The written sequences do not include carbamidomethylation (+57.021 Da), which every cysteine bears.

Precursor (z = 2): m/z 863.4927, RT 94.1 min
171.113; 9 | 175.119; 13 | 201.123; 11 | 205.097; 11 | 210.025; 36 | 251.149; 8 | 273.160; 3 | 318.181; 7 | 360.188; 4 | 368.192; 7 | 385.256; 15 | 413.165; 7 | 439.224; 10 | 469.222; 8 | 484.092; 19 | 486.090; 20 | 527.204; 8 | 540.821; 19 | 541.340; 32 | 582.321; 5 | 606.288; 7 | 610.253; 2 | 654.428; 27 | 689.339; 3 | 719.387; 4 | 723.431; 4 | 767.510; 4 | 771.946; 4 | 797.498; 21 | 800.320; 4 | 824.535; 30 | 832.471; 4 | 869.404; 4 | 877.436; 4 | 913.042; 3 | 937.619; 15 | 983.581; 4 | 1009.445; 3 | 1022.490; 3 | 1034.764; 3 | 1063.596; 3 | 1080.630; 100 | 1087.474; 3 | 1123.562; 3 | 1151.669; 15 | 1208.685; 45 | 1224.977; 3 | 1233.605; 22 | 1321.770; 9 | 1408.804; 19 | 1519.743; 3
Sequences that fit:
#1 GFISLGAPWGGAVKPIR 85%
#2 GFISLGAPWGGAVKPLR 10%
Calculated monoisotopic mass: 1724.9726 Da | Share of listed intensity explained: 49% | Bond coverage: 10 of 16 | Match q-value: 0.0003 | Stretches of unproven order: G1-F2, G10-K14, P15-I16
Interpreted peaks (first sequence): y1 175.12 | y3 385.26 | y8 797.50 | y9 983.58 | y10 1080.63 | y10^2+ 540.82 | y11 1151.67 | y12 1208.69 | y13 1321.77 | y14 1408.80 | b2 205.10 | b3 318.18 | y10-NH3 1063.60 | int LG 171.11 | int IS 201.12 | int PWGGA 469.22

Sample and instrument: Sample species: Salmo salar. Conditions of this sample: material: blood plasma. The protease used was trypsin. Recorded on Q Exactive.